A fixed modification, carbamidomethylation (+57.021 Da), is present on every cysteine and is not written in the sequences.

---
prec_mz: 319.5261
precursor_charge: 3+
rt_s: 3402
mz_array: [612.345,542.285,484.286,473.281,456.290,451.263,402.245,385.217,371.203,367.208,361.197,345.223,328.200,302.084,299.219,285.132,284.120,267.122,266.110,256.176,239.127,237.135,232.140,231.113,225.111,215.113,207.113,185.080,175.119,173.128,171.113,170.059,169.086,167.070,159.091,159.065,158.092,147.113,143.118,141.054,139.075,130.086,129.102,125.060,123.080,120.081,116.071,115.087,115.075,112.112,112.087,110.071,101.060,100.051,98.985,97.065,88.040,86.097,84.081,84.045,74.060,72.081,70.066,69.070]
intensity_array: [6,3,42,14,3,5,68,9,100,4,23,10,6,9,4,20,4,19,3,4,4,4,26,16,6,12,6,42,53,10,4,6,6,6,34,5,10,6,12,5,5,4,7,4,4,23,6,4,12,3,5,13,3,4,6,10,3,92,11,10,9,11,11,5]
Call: RVDIAGLGR
How sure: 0.99
Alternatives: none in contention
Mods: none | Formula: C40H73N15O12 | Theoretical neutral mass: 955.5563 Da | Intensity explained: 57% | Cleavages seen: 7 of 8 | Source protein: Putative pre-mRNA-splicing factor ATP-dependent RNA helicase DHX32 (Dhx32, Q8BZS9) | Species: Mus musculus | Observed mass: 955.556 Da | Stretches of unproven order: R1-V2
Annotation:
immonium V: 72.081
immonium L/I: 86.097
immonium D: 88.040
immonium R-NH3: 112.087
b2-NH3++: 120.081
int GL-CO: 143.118
y1-NH3: 158.092
int GL: 171.113
y1: 175.119
y2-NH3: 215.113
y2: 232.140
b2: 256.176
y3-NH3: 328.200
y3: 345.223
b3: 371.203
y4-NH3: 385.217
y4: 402.245
a4: 456.290
y5: 473.281
b4: 484.286
b6: 612.345

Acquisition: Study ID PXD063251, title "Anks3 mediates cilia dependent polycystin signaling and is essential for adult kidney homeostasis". Origin (species): Mus musculus. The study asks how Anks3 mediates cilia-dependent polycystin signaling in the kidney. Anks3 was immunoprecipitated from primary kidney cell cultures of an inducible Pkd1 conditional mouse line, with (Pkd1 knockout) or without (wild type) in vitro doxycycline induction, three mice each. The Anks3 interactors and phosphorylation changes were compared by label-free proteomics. Anti-Anks3 immunoprecipitation with Protein G magnetic beads; SDS-PAGE, 75 kDa band excised, in-gel reduction, alkylation and trypsin digestion; nanoACQUITY C18 nanoLC, Orbitrap HCD MS/MS, label-free quantitation, triplicate injections. Cleaved with trypsin. Tandem mass spectra were obtained on Q Exactive Plus.